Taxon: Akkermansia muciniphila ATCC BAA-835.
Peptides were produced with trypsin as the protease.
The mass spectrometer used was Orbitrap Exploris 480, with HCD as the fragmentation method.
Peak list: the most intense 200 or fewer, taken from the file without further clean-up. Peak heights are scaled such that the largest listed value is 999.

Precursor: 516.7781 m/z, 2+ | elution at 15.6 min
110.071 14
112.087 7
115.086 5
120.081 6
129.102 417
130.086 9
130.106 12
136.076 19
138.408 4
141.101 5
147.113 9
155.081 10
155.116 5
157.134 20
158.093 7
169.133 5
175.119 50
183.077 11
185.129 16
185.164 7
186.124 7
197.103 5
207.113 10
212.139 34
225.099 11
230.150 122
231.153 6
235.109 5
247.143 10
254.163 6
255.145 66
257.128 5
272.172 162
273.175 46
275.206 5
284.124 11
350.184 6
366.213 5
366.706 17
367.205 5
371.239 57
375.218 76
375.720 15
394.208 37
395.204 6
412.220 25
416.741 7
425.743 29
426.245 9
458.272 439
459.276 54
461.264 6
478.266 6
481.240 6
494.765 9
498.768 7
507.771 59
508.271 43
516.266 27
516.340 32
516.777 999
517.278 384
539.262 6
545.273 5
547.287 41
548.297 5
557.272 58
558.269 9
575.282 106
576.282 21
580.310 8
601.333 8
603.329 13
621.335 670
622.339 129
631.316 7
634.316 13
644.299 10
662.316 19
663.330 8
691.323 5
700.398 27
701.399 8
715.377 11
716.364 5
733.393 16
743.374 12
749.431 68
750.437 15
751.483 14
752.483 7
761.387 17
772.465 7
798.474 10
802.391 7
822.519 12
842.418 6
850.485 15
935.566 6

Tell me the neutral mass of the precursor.
1031.542 Da, i.e. (m/z − 1.00728) × 2.

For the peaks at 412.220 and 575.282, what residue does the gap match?
Spacing 163.062 -> tyrosine (Y), residue mass 163.063.

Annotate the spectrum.
112.087 (immonium R-NH3), 136.076 (immonium Y), 155.081 (a2+), 158.093 (y1-NH3+), 175.119 (y1+), 183.077 (b2+), 212.139 (internal TK-H2O), 230.150 (internal TK), 231.153 (internal TK isotope), 254.163 (y2-H2O+), 255.145 (y2-NH3+), 272.172 (y2+), 273.175 (y2+ isotope), 284.124 (b3+), 366.213 (y6-H2O++), 366.706 (y6-NH3++), 367.205 (y6-NH3++ isotope), 371.239 (y3+), 375.218 (y6++), 375.720 (y6++ isotope), 394.208 (b4-H2O+), 412.220 (b4+), 416.741 (y7-H2O++), 425.743 (y7++), 426.245 (y7++ isotope), 458.272 (y4+), 459.276 (y4+ isotope), 461.264 (y8++), 478.266 (internal KYSV), 507.771 (precursor-H2O++), 508.271 (precursor-H2O++ isotope), 516.777 (precursor++), 517.278 (precursor++ isotope), 547.287 (a5+), 557.272 (b5-H2O+), 575.282 (b5+), 576.282 (b5+ isotope), 603.329 (y5-H2O+), 621.335 (y5+), 622.339 (y5+ isotope), 634.316 (a6+), 644.299 (b6-H2O+), 662.316 (b6+), 743.374 (b7-H2O+), 749.431 (y6+), 750.437 (y6+ isotope), 761.387 (b7+), 850.485 (y7+)

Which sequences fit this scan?
1) (pyro)-QATKYSVPR - almost certain

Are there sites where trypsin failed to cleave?
1, after K4.

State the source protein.
Elongation factor G (fusA, B2UMU2), residues 143 to 151.

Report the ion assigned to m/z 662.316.
m/z 662.316 is due to b6+, that is, the first 6 residues (QATKYS), charge 1+.

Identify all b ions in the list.
b2, b3, b4, b5, b6 and b7.